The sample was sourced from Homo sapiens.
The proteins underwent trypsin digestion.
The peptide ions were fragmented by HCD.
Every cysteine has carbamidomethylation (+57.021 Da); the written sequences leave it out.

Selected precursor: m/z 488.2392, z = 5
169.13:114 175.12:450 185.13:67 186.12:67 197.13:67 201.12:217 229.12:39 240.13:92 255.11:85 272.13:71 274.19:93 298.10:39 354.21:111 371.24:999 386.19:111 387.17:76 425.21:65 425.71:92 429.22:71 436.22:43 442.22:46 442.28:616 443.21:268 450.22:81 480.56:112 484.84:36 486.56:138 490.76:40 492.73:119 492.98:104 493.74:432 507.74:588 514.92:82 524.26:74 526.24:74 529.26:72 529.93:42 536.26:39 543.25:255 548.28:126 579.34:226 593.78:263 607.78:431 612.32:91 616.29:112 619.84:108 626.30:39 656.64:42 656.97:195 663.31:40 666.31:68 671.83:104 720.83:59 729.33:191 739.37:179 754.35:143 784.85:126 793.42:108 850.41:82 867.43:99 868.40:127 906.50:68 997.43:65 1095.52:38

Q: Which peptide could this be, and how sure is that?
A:
1. DRDRVENEAEKDLQCHAPVR, probability 0.99

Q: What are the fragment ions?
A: 371.24: y3, 442.28: y4, 507.74: b8 2+, 175.12: y1, 607.78: b10 2+, 443.21: b7 2+, 579.34: y5, 201.12: int. VE-CO, 729.33: b12 2+, 739.37: y6, 754.35: b6-NH3, 486.56: b12 3+, 868.40: b7-NH3, 548.28: y9 2+, 169.13: int. PV-CO, 354.21: y3-NH3, 386.19: b6 2+, 671.83: b11 2+, 867.43: y7, 274.19: y2, 425.71: y7-NH3 2+, 612.32: y10 2+, 255.11: b2-NH3, 850.41: y7-NH3, 387.17: b3, 524.26: b13 3+, 526.24: b4-NH3, 272.13: b2, 197.13: int. PV, 186.12: y3 2+, 997.43: b8-NH3, 720.83: b12-NH3 2+, 490.76: y8 2+, 663.31: b11-NH3 2+, 298.10: int. CH, 229.12: int. VE, 484.84: parent-NH3 5+

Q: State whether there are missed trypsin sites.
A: 3 in total, after R2, R4 and K11.

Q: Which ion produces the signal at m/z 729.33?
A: The identity of the m/z 729.33 peak is b12 2+: the first 12 residues (DRDRVENEAEKD), charge 2+.

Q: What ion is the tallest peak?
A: What appears at m/z 371.24 is y3, namely the last 3 residues (PVR), charge 1+.

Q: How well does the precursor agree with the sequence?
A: The calculated m/z comes out at 488.2386, for an error of +1.3 ppm.